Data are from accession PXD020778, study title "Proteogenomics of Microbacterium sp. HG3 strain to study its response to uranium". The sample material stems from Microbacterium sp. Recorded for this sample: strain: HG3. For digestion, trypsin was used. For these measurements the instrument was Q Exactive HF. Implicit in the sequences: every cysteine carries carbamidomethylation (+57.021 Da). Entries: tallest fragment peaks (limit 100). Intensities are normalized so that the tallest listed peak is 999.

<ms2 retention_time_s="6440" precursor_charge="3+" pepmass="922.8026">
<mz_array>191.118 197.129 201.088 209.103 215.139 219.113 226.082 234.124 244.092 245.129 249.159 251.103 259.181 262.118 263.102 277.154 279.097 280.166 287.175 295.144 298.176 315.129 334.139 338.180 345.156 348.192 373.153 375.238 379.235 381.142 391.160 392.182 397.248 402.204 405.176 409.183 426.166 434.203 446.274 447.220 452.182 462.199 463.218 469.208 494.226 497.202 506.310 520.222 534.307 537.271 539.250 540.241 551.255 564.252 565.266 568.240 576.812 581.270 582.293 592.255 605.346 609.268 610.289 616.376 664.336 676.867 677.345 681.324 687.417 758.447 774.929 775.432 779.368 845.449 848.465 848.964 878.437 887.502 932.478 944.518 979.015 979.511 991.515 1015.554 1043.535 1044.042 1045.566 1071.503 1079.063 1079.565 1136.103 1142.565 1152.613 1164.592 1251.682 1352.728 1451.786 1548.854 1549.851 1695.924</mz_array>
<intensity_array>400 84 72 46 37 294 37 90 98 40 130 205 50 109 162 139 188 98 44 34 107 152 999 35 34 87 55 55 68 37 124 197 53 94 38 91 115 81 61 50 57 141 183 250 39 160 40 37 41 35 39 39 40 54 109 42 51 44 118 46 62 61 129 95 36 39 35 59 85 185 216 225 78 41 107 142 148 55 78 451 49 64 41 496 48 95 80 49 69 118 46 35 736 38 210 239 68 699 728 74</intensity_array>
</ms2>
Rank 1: AFDYLAENFFPVTVHAGEAAGLASIR
Certainty: confident, 99%
Mods: none
Monoisotopic mass: 2765.3813 Da
Error: +1.7 ppm
Measured neutral mass: 2765.386 Da
Residues the ladder does not order: A1-F2, N8-F9, G21-L22, S24-R26
Peak labels: 191.118 a2; 197.129 int PV; 201.088 int AE; 209.103 int HA; 219.113 b2; 226.082 int EN-H2O; 234.124 int NF-CO; 244.092 int EN; 245.129 int FP; 249.159 int YL-CO; 251.103 int DY-CO; 262.118 int NF; 263.102 int FD; 277.154 int YL; 279.097 int DY; 280.166 int PVT-H2O; 295.144 int FF; 298.176 int PVT; 315.129 int AEN; 334.139 b3; 338.180 int TVH; 348.192 int YLA; 373.153 int ENF-H2O; 375.238 y3; 391.160 int ENF; 392.182 int DYL; 426.166 int FDY; 446.274 y4; 462.199 int AENF; 463.218 int DYLA; 469.208 a4; 497.202 b4; 534.307 int PVTVH; 539.250 int FDYL; 576.812 y12^2+; 582.293 a5; 605.346 int PVTVHA; 610.289 b5; 616.376 y6; 676.867 y14^2+; 681.324 b6; 687.417 y7; 758.447 y8; 774.929 y16^2+; 775.432 y16^2+ isotope; 848.465 y17^2+; 848.964 y17^2+ isotope; 887.502 y9; 944.518 y10; 979.015 y19^2+; 979.511 y19^2+ isotope; 1015.554 y11; 1043.535 y20^2+; 1044.042 y20^2+ isotope; 1079.063 y21^2+; 1079.565 y21^2+ isotope; 1152.613 y12; 1251.682 y13; 1352.728 y14; 1451.786 y15; 1548.854 y16; 1549.851 y16 isotope; 1695.924 y17